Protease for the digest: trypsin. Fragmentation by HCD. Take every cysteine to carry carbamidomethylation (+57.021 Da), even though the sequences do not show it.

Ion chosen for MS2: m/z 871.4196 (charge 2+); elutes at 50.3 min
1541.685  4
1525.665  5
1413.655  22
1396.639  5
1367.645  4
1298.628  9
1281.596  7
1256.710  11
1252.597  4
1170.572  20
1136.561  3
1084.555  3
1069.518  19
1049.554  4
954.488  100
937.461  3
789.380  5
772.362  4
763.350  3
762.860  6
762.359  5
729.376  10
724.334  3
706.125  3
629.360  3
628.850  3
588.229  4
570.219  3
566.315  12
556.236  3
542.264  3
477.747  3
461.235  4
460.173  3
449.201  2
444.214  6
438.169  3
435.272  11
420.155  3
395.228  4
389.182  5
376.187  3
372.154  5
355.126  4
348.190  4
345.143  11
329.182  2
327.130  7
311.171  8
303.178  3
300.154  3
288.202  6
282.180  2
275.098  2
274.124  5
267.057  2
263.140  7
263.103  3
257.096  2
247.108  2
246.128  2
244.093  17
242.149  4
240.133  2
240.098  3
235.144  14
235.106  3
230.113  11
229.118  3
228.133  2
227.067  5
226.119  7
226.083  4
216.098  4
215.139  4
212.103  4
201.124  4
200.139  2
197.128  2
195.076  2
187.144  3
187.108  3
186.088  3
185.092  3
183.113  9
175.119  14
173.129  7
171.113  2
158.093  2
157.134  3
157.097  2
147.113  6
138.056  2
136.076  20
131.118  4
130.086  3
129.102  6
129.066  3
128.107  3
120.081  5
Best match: VTQDQTDPQYMFLR (high)
PTMs: none | Formula: C76H116N20O25S | Theoretical neutral mass: 1740.8141 Da | Precursor error: +6.0 ppm | Explained intensity: 63% | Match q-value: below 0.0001 | Measured neutral mass: 1740.825 Da | Order not fixed by the main ion series: V1-T2, P8-Q9
Ion assignments:
F immonium 120.08
Y immonium 136.08
y1-NH3 158.09
a2 173.13
y1 175.12
b2-H2O 183.11
b2 201.12
int TQ-H2O 212.10
int QD-CO 216.10
int PQ 226.12
int TQ 230.11
int QD 244.09
y2 288.20
b3-H2O 311.17
int TQD-H2O 327.13
b3 329.18
int TQD 345.14
int QDQ 372.15
int PQY 389.18
y3 435.27
b4 444.21
y7 2+ 477.75
y4 566.32
y5 729.38
y12-H2O 2+ 762.36
y12-H2O 2+ M+1 762.86
y7-NH3 937.46
y7 954.49
y8 1069.52
y9 1170.57
y10-NH3 1281.60
y10 1298.63
y11-NH3 1396.64
y11 1413.66
y12 1541.69